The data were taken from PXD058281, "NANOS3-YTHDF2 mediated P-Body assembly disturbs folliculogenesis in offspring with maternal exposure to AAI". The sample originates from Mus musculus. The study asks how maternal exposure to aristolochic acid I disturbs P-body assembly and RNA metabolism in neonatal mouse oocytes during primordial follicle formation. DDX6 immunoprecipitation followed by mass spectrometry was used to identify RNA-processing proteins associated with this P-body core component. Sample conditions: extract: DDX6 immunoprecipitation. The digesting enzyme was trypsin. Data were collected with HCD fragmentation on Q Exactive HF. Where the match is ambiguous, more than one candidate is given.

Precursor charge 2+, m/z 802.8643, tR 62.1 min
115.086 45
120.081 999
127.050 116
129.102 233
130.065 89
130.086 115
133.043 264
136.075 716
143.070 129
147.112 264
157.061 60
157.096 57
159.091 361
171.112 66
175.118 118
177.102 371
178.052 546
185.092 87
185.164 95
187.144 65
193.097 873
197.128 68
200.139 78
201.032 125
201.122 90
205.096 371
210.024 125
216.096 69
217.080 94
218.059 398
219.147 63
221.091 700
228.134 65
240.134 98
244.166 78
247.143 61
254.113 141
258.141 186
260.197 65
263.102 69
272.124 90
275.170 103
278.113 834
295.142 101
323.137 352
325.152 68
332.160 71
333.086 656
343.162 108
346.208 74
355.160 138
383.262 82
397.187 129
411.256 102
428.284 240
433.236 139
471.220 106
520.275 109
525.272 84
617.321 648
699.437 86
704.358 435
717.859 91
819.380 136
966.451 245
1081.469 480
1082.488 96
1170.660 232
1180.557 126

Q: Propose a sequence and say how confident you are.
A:
  GYGFVDFDSPSSAQK - almost certain

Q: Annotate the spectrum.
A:
m/z 147.112: y1+
m/z 275.170: y2+
m/z 346.208: y3+
m/z 433.236: y4+
m/z 520.275: y5+
m/z 617.321: y6+
m/z 704.358: y7+
m/z 819.380: y8+
m/z 966.451: y9+
m/z 1081.469: y10+
m/z 1180.557: y11+
m/z 221.091: b2+
m/z 278.113: b3+
m/z 129.102: y1-H2O+
m/z 130.086: y1-NH3+
m/z 258.141: y2-NH3+
m/z 193.097: a2+
m/z 157.096: int SP-CO
m/z 177.102: int GF-CO
m/z 185.092: int SP
m/z 205.096: int GF
m/z 219.147: int FV-CO
m/z 247.143: int FV
m/z 254.113: int SPS-H2O
m/z 263.102: int DF
m/z 272.124: int SPS
m/z 343.162: int PSSA
m/z 471.220: int PSSAQ
m/z 120.081: imm(F)
m/z 136.075: imm(Y)

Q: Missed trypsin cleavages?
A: It has none.

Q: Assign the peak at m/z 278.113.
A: The identity of the m/z 278.113 peak is b3+: the first 3 residues (GYG), charge 1+.

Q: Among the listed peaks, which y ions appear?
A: y1, y2, y3, y4, y5, y6, y7, y8, y9, y10 and y11.

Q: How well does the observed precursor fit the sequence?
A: Using the theoretical m/z of 802.8650, one obtains an error of -0.9 ppm.